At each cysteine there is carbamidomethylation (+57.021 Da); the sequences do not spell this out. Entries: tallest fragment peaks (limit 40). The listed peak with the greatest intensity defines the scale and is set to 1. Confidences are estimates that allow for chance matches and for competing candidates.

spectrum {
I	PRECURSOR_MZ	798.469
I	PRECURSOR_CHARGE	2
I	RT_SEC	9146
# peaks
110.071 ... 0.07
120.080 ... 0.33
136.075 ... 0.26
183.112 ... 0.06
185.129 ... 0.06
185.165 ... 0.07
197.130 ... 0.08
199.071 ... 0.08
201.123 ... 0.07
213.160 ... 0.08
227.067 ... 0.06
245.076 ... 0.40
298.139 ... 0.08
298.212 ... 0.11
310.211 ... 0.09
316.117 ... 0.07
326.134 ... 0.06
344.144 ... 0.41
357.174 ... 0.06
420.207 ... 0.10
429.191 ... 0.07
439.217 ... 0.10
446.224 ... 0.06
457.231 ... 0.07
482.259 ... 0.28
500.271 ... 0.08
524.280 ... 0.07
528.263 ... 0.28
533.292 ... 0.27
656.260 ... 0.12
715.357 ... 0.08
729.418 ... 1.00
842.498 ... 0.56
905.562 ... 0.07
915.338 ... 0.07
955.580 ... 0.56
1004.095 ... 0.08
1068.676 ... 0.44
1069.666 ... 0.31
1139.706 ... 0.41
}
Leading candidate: EDVLAIILPVLGDTK
Confidence: 99%
Intensity explained: 73% | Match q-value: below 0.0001 | Protein match: 26S proteasome non-ATPase regulatory subunit 2 (MEDL_37370, A0A8S3T0I4) | Residues: 479-493 | Taxon: Mytilus edulis
Peak annotations:
mz,ion
729.42,y7+
955.58,y9+
842.50,y8+
1068.68,y10+
1139.71,y11+
344.14,b3+
245.08,b2+
482.26,internal PVLGD
528.26,b5+
533.29,y5+
298.21,internal LAI
420.21,y4+
439.22,b4-H2O+
310.21,internal LPV
197.13,internal PV
500.27,a5+
213.16,internal VL
185.17,internal VL-CO
457.23,b4+
185.13,internal LA
326.13,b3-H2O+
227.07,b2-H2O+

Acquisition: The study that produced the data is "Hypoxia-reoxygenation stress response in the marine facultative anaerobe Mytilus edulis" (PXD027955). Sample organism: Mytilus edulis. The sample: material: digestive gland mitochondria; extract: phosphoprotein enrichment; treatment: normoxic control. Proteolysis: trypsin. Note that the instrument was Q Exactive.